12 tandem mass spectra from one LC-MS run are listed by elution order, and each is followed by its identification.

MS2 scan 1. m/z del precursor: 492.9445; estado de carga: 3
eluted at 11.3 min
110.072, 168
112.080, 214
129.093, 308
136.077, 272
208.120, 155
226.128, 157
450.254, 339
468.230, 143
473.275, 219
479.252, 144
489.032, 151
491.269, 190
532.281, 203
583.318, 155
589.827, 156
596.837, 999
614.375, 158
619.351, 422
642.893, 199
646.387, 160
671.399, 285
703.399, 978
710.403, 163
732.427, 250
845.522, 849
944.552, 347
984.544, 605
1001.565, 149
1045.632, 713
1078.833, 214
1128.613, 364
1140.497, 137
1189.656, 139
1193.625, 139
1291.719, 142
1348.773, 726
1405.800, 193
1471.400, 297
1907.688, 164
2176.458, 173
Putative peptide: AGGVM[Oxidation]TVLIKRNTT
Est. probability: 0.99
Mods: oxidation on M5 | Precursor error: -0.9 ppm | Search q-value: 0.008 | Source protein: Heat shock cognate 71 kDa protein (HSPA8, P11142) | Position in protein: 406-419 | Protein's organism: Homo sapiens
Peak identities: y5 619.351; y6 732.427; y7 845.522; y9 1045.632; y10++ 596.837; y11 1291.719; y12 1348.773; y13 1405.800; y13++ 703.399; y13-CH4SO++ 671.399

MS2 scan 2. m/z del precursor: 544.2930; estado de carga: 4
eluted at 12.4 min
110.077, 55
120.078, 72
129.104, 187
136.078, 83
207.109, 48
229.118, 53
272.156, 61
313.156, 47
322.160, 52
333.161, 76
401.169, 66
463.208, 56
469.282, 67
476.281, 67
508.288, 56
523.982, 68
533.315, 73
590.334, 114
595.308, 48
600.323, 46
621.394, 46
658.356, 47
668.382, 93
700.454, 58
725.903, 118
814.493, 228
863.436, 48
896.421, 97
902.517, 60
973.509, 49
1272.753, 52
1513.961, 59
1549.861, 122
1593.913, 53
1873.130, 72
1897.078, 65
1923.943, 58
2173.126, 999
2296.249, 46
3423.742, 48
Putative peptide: FKWYVDGVEVHNAKTKPR
Est. probability: 0.90
Mods: none | Precursor error: -0.2 ppm | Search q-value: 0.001 | Source protein: Immunoglobulin heavy constant gamma 3 (IGHG3, P01860) | Position in protein: 205-222 | Protein's organism: Homo sapiens
Peak identities: y6 700.454; y7 814.493; y8++ 476.281; y10++ 590.334; y12++ 668.382; y13++ 725.903; y14 1549.861; b4++ 313.156; b7 896.421; int(DGVE) 401.169; imm F 120.078; imm Y 136.078

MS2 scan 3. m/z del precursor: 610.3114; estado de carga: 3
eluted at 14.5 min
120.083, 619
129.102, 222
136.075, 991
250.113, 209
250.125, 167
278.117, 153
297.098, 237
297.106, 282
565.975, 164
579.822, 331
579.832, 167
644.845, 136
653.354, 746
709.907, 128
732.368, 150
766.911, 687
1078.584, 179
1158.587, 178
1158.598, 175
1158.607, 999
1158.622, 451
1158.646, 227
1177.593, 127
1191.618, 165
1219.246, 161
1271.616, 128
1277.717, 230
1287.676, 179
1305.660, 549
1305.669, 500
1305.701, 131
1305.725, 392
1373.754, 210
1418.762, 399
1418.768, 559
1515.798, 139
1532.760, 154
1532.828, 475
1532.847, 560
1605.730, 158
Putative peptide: INKAIRSSSSNFLNYD
Est. probability: 0.90
Mods: none | Precursor error: +0.5 ppm | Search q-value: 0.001 | Source protein: Mucin-13 (MUC13, Q9H3R2) | Position in protein: 306-321 | Protein's organism: Homo sapiens
Peak identities: y2 297.106; b11 1158.622; b11++ 579.822; b12 1305.701; b12++ 653.354; b13 1418.768; b14 1532.828; b14++ 766.911; b12-H2O 1287.676; b12-NH3++ 644.845; b14-NH3 1515.798; int(NY) 278.117; imm F 120.083; imm Y 136.075

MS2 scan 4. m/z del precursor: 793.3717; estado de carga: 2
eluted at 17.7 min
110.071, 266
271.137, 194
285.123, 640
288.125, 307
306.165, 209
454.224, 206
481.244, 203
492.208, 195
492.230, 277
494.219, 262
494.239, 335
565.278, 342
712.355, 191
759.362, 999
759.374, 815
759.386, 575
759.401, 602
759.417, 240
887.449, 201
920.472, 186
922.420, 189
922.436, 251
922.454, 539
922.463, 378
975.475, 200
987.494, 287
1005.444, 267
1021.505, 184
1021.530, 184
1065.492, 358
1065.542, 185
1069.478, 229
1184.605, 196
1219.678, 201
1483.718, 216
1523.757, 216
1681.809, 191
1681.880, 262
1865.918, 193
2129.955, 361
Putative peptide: LSGGTTM[Oxidation]YPGIADRM
Est. probability: 0.90
Mods: oxidation on M7 | Precursor error: +0.8 ppm | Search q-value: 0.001
Peak identities: y2 306.165; y4 492.230; y7 759.386; y8 922.454; y9 1069.478

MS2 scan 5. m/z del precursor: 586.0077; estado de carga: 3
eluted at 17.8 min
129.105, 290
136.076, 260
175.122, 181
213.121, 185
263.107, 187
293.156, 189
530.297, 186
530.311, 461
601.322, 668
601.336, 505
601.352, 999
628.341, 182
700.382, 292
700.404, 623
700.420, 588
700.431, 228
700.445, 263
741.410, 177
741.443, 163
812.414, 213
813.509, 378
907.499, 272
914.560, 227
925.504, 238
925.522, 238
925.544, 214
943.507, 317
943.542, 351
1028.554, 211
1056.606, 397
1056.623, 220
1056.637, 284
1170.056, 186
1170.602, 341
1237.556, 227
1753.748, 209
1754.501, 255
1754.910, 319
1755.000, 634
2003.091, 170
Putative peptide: ITRLQETTLVANQLR
Est. probability: 0.90
Mods: none | Precursor error: +0.6 ppm | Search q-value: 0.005 | Source protein: Lysosomal alpha-mannosidase (MAN2B1, O00754) | Position in protein: 948-962 | Protein's organism: Homo sapiens
Peak identities: y1 175.122; y4 530.311; y5 601.336; y6 700.404; y7 813.509; y8 914.560; b6 741.443; b8 943.507; b9 1056.606; y11-NH3++ 628.341; b8-H2O 925.504

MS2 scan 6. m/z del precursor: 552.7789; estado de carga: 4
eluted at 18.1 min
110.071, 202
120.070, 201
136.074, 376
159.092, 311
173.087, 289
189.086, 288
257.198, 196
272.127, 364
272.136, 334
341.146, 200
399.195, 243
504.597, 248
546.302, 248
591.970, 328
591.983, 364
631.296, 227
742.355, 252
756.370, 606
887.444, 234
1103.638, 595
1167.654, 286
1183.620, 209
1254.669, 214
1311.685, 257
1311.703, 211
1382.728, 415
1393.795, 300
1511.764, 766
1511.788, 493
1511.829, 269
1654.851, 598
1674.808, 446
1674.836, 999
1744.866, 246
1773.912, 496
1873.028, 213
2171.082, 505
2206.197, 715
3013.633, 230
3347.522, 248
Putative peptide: RDPSKIKWGDAGAEYVVEST
Est. probability: 0.90
Mods: none | Precursor error: +0.3 ppm | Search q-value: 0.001 | Source protein: Glyceraldehyde-3-phosphate dehydrogenase (GAPDH, P04406) | Position in protein: 80-99 | Protein's organism: Homo sapiens
Peak identities: b2 272.136; b10 1183.620; b11 1254.669; b12 1311.685; b13 1382.728; b14 1511.764; b14++ 756.370; b14+++ 504.597; b15 1674.836; b16 1773.912; b16++ 887.444; b16+++ 591.970; y2-H2O 189.086; imm Y 136.074; imm W 159.092

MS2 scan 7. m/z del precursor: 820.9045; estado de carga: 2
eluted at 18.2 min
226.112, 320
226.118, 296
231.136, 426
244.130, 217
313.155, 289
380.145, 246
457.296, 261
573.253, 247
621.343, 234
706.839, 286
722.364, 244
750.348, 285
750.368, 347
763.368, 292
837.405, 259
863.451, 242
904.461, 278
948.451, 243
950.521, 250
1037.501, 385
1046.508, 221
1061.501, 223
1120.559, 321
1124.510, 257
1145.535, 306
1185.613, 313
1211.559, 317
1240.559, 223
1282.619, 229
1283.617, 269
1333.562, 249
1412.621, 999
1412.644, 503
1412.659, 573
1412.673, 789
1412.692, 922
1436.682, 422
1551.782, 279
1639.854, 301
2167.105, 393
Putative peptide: ATAASSSSLEKSYELP
Est. probability: 0.90
Mods: none | Precursor error: +0.2 ppm | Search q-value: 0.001
Peak identities: b3 244.130; b12 1120.559; b13 1283.617; b14 1412.659; b14++ 706.839; b15++ 763.368; y15-H2O 1551.782; b3-H2O 226.118

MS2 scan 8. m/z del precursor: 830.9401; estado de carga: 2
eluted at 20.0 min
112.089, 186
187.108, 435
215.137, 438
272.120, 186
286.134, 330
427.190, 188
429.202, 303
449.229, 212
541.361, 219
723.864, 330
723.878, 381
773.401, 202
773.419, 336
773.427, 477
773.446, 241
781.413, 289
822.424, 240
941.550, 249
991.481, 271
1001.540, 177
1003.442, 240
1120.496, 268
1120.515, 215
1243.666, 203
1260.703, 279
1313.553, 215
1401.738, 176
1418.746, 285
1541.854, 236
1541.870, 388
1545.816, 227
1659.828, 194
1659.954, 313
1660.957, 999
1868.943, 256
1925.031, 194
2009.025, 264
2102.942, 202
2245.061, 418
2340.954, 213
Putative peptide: DVGEYRAVTELGRPV
Est. probability: 0.99
Mods: none | Precursor error: +4.6 ppm | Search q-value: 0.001 | Source protein: HLA class II histocompatibility antigen, DR beta 3 chain (HLA-DRB3, P79483) | Position in protein: 72-86 | Protein's organism: Homo sapiens
Peak identities: y2 215.137; y9 941.550; y11 1260.703; y13++ 723.878; y14 1545.816; y14++ 773.419; b3 272.120; b9 991.481; b10 1120.515; b13++ 723.864; y11-NH3 1243.666; a2 187.108; precursor-NH3++ 822.424

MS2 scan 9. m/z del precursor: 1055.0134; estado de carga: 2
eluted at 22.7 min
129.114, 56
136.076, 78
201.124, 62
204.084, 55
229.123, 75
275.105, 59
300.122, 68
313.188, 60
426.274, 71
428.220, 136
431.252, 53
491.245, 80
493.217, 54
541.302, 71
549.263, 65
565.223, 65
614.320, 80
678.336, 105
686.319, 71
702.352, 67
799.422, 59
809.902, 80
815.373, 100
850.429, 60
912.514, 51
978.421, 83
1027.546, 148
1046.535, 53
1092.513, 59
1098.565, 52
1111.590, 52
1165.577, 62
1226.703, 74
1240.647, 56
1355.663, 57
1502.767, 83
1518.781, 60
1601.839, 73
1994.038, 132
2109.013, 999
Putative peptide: DPSKIKWGDAGAEYVVESTG
Est. probability: 0.90
Mods: none | Precursor error: +2.9 ppm | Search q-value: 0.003 | Source protein: Glyceraldehyde-3-phosphate dehydrogenase (GAPDH, P04406) | Position in protein: 81-100 | Protein's organism: Homo sapiens
Peak identities: b3 300.122; b4 428.220; b5 541.302; b8 912.514; b9 1027.546; b10 1098.565; b13 1355.663; b13++ 678.336; b16-NH3++ 850.429; imm Y 136.076

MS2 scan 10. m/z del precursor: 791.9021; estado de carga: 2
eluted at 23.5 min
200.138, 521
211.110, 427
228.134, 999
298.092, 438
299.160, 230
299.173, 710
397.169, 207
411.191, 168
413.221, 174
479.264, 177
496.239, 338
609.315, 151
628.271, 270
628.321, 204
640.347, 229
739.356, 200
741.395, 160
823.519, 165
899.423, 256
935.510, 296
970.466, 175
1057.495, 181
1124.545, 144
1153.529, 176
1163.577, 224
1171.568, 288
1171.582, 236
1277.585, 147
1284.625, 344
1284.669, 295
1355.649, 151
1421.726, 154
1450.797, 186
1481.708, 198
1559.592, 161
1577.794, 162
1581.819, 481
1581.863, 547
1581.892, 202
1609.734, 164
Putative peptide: NLALNSASAIGCHVVN
Est. probability: 0.90
Mods: none | Precursor error: -2.3 ppm | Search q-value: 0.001
Peak identities: y6 628.271; y9 899.423; y10 970.466; y11 1057.495; y12 1171.568; y13 1284.625; y14 1355.649; b2 228.134; b3 299.173; y12-H2O 1153.529; b2-NH3 211.110; a2 200.138; int(GCH) 298.092

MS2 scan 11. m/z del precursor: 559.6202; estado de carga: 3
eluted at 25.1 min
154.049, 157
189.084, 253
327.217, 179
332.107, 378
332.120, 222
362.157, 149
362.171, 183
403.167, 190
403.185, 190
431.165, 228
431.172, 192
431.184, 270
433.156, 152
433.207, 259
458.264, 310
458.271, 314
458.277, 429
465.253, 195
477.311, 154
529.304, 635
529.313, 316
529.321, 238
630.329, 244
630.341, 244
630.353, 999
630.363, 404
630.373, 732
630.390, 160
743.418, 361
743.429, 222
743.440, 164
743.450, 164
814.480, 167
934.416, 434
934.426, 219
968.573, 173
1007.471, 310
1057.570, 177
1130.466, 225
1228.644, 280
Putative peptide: SEDVPYTAALTAVRPS
Est. probability: 0.90
Mods: none | Precursor error: -1.8 ppm | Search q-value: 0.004 | Source protein: V-type proton ATPase subunit S1 (ATP6AP1, Q15904) | Position in protein: 212-227 | Protein's organism: Homo sapiens
Peak identities: y4 458.271; y5 529.313; y6 630.353; y7 743.440; y8 814.480; b3 332.107; b4 431.172; b9 934.416; y12-H2O 1228.644; a2 189.084; int(PYT) 362.171; int(PYTA) 433.207

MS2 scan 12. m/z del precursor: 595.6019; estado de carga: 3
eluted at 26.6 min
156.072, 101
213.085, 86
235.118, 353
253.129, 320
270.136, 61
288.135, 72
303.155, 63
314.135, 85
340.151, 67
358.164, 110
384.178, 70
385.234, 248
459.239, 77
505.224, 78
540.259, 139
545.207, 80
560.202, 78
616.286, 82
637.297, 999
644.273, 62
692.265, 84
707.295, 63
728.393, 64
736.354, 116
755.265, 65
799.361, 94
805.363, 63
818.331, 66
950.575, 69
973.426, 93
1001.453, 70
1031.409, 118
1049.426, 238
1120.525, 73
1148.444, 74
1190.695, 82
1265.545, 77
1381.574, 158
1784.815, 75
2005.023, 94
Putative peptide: EDLFPDTAGCVPATDPH
Est. probability: 0.90
Mods: none | Precursor error: +6.5 ppm | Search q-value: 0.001 | Source protein: Coronin-7 (CORO7, P57737) | Position in protein: 354-370 | Protein's organism: Homo sapiens
Peak identities: y2 253.129; y6 637.297; y7 736.354; b3 358.164; b4 505.224; b10 1049.426; y2-H2O 235.118; b3-H2O 340.151; b10-H2O 1031.409; int(PD) 213.085; int(PDT) 314.135

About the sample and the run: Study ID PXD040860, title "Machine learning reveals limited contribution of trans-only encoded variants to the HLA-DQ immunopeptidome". The sample derives from Homo sapiens. Conditions of this sample: run type: fraction series; strain: IHW09052; material: HLA-homozygous B lymphoblastoid cells; medium: RPMI with 15% fetal bovine serum and sodium pyruvate; extract: HLA-DQ-bound peptides (SPVL3 antibody affinity eluate); fraction: RP-HPLC fraction 21. No protease step here; the peptides were measured undigested. Analysis was carried out on TripleTOF 5600.